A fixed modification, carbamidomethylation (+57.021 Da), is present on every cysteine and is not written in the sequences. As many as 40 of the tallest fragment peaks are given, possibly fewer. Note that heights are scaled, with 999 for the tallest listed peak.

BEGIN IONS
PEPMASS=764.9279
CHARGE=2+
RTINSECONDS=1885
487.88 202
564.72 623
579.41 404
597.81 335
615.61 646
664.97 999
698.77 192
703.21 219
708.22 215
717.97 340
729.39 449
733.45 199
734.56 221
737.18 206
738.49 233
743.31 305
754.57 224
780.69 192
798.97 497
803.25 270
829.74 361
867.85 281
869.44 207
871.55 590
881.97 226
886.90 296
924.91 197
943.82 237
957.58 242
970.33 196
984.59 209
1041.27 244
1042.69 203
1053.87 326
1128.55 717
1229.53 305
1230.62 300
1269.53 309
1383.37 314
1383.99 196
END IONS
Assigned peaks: y(11)^2 = 664.97, y(9) = 1128.55, y(10)^2 = 615.61, y(9)^2 = 564.72, y(6) = 871.55, y(4) = 579.41, b(11) = 1269.53, y(10) = 1229.53, b(8)-18 = 803.25, y(8) = 1041.27, y(5) = 708.22, y(7) = 984.59
Peptide matches: {"SIVTSGIYERYLK": "99%"}
Modified residues: none; Error: +7.6 ppm; Matched intensity: 43%; Cleavages seen: 9 of 12; Protein match: FAD:protein FMN transferase (apbE1, F9UMN9); Location: 285-297; Organism: Lactiplantibacillus plantarum; Observed mass: 1527.841 Da

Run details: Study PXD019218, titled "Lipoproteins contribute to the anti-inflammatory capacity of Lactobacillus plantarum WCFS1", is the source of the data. The sample analysed here came from Lactiplantibacillus plantarum WCFS1. Culture supernatant proteins TCA-precipitated, SDS-PAGE, five gel slices per sample, in-gel trypsin digestion, C18 cleanup, nanoLC (EASY-nLC) on LTQ Orbitrap XL, label-free quantitation. Sample conditions: strain: WCFS1; material: culture supernatant proteins; medium: chemically defined medium; extract: TCA precipitation, SDS-PAGE gel slices; genotype: lgt deletion mutant; fraction: gel slice 5. Protease for the digest: trypsin. The fragments were produced by CID. The fragment scans are low resolution (about ±0.5 m/z).